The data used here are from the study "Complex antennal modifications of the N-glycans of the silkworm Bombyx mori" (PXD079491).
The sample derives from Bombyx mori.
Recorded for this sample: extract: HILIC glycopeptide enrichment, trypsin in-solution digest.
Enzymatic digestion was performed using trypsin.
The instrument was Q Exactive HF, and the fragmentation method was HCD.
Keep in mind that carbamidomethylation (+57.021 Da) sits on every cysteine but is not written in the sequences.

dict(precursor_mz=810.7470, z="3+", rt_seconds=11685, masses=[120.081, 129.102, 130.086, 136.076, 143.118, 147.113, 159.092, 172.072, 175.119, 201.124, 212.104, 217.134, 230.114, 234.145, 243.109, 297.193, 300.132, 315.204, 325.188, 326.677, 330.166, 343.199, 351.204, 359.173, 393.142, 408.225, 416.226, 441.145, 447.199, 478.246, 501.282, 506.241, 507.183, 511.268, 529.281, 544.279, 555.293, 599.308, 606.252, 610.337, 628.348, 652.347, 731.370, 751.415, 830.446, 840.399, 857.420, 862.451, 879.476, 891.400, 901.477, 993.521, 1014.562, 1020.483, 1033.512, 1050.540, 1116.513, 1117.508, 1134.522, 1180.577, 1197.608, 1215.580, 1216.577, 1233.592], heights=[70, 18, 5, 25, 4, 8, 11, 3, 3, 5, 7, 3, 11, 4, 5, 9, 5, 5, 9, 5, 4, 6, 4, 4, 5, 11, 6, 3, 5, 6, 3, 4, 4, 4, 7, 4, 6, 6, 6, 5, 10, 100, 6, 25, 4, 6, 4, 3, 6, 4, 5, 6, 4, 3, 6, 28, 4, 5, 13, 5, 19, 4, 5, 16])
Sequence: AGTIWVNDYNVFGNQVPFGGFK
Confidence in the match: firm, 99%
Modified residues: none; Elemental formula: C115H160N28O31; Error: +15.9 ppm; Intensity explained: 87%; Bonds covered: 17 of 21; Protein match: Mitochondrial aldehyde dehydrogenase (733015, Q1HPM7); Measured neutral mass: 2429.219 Da; Order taken from the database: A1-T3, N7-D8, G20-F21
Annotation: 652.35 y6, 120.08 immonium F, 1050.54 y10, 751.42 y7, 136.08 immonium Y, 1197.61 y11, 129.10 y1-H2O, 1233.59 b11, 1134.52 b10, 408.23 y4, 159.09 immonium W, 230.11 b3, 628.35 b6, 325.19 b4-H2O, 147.11 y1, 212.10 b3-H2O, 529.28 b5, 343.20 b4, 993.52 y9, 1033.51 y10-NH3, 599.31 y11(2+), 879.48 y8, 840.40 b8-NH3, 555.29 y5, 130.09 y1-NH3, 1180.58 y11-NH3, 610.34 b6-H2O, 243.11 internal-NQ, 326.68 y6(2+), 393.14 internal-NDY, 1216.58 b11-NH3, 300.13 internal-GNQ, 315.20 a4, 447.20 internal-FGNQ, 1117.51 b10-NH3, 506.24 internal-PFGGF, 511.27 b5-H2O, 359.17 internal-PFGG, 507.18 internal-NDYN, 351.20 y3, 857.42 b8, 1116.51 b10-H2O, 1215.58 b11-H2O, 172.07 internal-GN, 1020.48 b9, 862.45 y8-NH3, 501.28 a5